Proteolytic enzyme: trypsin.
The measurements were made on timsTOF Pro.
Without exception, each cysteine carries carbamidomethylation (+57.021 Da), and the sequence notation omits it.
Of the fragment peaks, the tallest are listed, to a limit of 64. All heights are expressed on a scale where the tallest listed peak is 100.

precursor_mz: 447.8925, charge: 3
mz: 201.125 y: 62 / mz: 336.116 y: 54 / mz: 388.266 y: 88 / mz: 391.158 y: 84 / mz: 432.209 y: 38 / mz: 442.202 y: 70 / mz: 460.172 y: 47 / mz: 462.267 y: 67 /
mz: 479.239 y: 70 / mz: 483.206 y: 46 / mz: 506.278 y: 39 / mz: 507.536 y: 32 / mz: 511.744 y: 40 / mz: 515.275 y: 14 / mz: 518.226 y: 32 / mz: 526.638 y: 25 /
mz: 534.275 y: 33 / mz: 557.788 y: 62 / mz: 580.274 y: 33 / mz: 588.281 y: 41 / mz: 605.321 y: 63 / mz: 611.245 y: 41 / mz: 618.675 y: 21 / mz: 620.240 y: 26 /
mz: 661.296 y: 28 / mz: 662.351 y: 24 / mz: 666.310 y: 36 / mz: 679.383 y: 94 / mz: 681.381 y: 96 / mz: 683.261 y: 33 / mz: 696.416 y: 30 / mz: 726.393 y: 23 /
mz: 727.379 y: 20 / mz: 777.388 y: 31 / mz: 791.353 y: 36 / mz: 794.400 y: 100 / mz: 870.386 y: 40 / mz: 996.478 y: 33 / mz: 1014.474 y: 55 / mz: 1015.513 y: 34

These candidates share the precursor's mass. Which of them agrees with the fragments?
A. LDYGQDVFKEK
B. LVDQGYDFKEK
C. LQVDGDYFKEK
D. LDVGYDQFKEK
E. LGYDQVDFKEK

LDVGYDQFKEK, option D. Looking at matched b and y ions, we get 1 for A, 2 for B, 1 for C, 5 for D and 1 for E.

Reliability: near certain, 99%
Marked peaks:
* 201.125 = a2+
* 336.116 = internal-GYD
* 391.158 = internal-DQF
* 479.239 = y7++
* 662.351 = y5-NH3+
* 679.383 = y5+
* 777.388 = y6-NH3+
* 791.353 = b7+
* 794.400 = y6+
* 996.478 = y8-H2O+
* 1014.474 = y8+